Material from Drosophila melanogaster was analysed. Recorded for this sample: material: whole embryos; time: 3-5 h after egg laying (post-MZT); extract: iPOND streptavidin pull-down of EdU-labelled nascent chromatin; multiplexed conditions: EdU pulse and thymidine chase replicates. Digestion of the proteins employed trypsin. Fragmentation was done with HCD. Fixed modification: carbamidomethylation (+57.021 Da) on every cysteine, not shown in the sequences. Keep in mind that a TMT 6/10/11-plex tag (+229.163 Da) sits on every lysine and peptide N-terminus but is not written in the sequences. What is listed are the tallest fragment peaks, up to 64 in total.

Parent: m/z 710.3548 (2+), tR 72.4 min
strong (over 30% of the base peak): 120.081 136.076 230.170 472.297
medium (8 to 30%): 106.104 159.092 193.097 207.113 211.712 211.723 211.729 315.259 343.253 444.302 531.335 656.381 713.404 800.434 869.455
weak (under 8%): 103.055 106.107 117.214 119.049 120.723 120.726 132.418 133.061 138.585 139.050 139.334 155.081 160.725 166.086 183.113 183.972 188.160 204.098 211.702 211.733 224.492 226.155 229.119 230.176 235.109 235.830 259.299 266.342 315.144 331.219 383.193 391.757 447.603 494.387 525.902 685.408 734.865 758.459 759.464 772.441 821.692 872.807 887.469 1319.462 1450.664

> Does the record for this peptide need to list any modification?
No, there is none to report.

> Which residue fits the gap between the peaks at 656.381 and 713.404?
Measured gap 57.023 versus residue mass 57.021: a match to glycine (G).

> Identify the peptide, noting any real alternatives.
IEPSGSSFGYF (confident, 99%)

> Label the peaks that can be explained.
166.09 y1; 343.25 b1; 472.30 b2; 656.38 b4; 713.40 b5; 800.43 b6; 887.47 b7; 869.46 b7-H2O; 315.26 a1; 444.30 a2; 685.41 a5; 772.44 a6; 207.11 internal-SF-CO; 235.11 internal-SF; 120.08 immonium F; 136.08 immonium Y; 230.17 whole tag

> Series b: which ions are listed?
b1, b2, b4, b5, b6 and b7.

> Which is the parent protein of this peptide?
Proteasome subunit alpha type-3 (Prosalpha7, Q9V5C6), residues 152 to 162.